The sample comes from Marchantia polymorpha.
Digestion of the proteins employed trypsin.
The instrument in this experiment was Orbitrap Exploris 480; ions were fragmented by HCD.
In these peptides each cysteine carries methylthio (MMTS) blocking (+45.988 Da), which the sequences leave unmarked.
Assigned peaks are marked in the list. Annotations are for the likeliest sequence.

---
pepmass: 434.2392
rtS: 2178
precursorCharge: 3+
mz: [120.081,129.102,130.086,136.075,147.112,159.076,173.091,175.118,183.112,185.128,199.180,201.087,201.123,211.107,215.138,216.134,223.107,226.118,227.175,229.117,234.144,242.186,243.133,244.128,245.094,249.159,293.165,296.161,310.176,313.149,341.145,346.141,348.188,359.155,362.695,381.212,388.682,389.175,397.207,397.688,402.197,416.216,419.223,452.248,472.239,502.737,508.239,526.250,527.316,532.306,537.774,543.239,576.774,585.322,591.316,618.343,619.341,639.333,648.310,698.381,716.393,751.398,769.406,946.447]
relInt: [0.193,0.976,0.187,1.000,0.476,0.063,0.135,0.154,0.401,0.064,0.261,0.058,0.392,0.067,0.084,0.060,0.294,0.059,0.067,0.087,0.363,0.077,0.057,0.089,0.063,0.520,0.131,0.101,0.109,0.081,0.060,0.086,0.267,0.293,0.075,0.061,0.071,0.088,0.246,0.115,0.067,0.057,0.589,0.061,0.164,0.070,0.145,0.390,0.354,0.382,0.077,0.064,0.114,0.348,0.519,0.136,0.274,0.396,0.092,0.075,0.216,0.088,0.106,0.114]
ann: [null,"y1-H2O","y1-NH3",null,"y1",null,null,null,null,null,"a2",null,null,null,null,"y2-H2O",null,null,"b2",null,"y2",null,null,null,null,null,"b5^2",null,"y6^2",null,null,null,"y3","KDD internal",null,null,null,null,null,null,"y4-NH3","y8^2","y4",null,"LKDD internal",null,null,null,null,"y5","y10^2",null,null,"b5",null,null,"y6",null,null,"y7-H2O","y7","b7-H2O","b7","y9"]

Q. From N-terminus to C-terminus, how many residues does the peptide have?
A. Number of residues: 12.

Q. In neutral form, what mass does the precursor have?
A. With 1.00728 as the proton mass, (m/z − 1.00728) × 3 = 1299.696 Da.

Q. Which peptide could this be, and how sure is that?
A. LLKDDPSLANSK (near certain)